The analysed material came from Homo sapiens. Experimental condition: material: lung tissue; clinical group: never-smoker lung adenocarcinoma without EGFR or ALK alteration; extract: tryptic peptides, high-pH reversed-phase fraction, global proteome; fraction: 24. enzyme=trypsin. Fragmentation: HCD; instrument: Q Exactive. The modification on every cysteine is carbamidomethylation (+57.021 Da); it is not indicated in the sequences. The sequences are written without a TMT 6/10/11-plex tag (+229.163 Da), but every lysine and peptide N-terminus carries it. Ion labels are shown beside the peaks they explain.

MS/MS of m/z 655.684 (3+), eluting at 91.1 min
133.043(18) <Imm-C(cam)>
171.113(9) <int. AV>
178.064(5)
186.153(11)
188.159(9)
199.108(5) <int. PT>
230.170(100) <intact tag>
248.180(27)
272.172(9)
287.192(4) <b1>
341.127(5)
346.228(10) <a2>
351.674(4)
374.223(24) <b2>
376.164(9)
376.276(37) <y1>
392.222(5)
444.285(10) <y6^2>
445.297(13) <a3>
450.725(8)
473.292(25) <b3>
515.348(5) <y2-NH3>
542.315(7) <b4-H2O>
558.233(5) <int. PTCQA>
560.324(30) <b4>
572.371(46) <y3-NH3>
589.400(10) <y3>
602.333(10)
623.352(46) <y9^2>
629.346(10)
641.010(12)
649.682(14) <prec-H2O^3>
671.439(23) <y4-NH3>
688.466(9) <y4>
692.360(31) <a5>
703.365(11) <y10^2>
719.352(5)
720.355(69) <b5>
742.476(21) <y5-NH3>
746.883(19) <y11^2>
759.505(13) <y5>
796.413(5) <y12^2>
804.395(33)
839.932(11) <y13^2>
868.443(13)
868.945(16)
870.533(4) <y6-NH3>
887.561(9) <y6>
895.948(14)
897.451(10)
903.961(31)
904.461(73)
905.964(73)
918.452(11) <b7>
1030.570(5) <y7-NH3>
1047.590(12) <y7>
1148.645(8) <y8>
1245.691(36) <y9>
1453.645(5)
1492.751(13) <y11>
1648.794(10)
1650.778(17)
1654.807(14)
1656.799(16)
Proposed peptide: GSVSCPTCQAVGRK (0.99)
Modifications: only the fixed ones
Chemical formula: C75[13C]8H143N23[15N]2O25S2
Theoretical neutral mass: 1964.0337 Da
Intensity explained: 61%
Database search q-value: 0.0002
Measured neutral mass: 1964.030 Da